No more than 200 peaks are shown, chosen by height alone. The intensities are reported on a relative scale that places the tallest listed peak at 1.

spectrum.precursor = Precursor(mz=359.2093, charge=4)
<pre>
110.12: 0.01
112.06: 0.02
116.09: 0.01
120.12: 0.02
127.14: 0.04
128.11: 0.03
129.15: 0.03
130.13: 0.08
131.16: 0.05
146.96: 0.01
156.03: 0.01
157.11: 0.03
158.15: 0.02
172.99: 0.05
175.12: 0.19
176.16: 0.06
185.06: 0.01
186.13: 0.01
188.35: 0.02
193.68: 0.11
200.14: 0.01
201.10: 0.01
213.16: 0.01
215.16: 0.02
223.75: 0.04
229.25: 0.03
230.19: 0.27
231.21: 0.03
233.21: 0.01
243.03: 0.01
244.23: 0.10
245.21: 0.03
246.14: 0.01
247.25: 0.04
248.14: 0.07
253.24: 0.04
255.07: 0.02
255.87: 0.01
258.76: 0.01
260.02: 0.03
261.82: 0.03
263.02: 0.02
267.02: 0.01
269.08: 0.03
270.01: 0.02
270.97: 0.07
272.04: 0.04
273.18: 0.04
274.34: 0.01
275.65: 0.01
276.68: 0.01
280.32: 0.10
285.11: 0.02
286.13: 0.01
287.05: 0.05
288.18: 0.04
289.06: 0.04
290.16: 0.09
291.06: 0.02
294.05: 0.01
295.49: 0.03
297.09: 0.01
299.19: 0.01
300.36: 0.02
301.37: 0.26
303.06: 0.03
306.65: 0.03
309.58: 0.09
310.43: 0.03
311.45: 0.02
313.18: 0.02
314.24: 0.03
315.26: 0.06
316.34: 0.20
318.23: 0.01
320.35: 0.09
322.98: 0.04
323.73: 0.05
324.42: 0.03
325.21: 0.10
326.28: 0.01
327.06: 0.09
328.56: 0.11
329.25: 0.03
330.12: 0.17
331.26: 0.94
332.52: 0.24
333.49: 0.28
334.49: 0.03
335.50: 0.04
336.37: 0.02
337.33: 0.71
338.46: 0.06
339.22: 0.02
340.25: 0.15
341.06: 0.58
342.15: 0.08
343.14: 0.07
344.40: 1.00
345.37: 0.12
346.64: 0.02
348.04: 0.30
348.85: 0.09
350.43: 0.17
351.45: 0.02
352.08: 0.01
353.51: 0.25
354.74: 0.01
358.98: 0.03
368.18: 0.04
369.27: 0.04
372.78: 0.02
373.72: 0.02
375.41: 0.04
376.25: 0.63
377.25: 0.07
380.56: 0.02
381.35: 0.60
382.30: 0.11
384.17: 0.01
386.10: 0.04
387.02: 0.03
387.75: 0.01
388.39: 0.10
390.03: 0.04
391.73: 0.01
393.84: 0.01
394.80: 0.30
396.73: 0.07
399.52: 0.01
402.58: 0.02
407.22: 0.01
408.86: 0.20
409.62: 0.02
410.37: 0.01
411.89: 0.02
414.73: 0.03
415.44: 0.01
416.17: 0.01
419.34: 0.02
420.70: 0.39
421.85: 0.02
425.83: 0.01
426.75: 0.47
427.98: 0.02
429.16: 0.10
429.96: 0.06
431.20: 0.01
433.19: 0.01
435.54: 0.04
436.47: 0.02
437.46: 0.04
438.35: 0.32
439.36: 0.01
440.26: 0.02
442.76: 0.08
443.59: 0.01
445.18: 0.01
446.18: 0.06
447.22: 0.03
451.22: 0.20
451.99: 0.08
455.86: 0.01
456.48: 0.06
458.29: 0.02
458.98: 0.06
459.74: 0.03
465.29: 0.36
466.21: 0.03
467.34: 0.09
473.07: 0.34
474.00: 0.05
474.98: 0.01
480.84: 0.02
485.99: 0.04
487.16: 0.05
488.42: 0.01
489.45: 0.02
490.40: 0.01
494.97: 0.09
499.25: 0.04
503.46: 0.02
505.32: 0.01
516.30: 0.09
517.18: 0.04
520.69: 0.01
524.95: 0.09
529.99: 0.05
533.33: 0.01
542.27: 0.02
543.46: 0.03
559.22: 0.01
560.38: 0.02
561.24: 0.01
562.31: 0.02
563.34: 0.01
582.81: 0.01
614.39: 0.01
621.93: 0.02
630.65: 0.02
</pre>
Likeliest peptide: [+229.1629]-RFIDNLRDR 99%
PTMs: a TMT 6/10/11-plex tag on the N-terminus; Elemental formula: C59[13C]4H105N20[15N]O17; Precursor mass error: -1.5 ppm; Share of listed intensity explained: 24%; Bonds covered: 8 of 8; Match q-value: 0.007; Taxon: Mus musculus
Matched peaks:
m/z 175.12: y1
m/z 290.16: y2
m/z 280.32: y4²⁺
m/z 337.33: y5²⁺
m/z 394.80: y6²⁺
m/z 451.22: y7²⁺
m/z 301.37: y7³⁺
m/z 524.95: y8²⁺
m/z 350.43: y8³⁺
m/z 193.68: b1²⁺
m/z 381.35: b4²⁺
m/z 438.35: b5²⁺
m/z 494.97: b6²⁺
m/z 420.70: b8³⁺
m/z 120.12: Imm-F

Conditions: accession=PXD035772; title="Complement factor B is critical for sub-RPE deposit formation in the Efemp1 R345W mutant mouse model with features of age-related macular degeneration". Material from Mus musculus was analysed. Proteins were subjected to digestion with trypsin. Data were collected with CID fragmentation on Orbitrap Fusion Lumos. Fragments were measured at unit resolution, so match them within 0.5 m/z.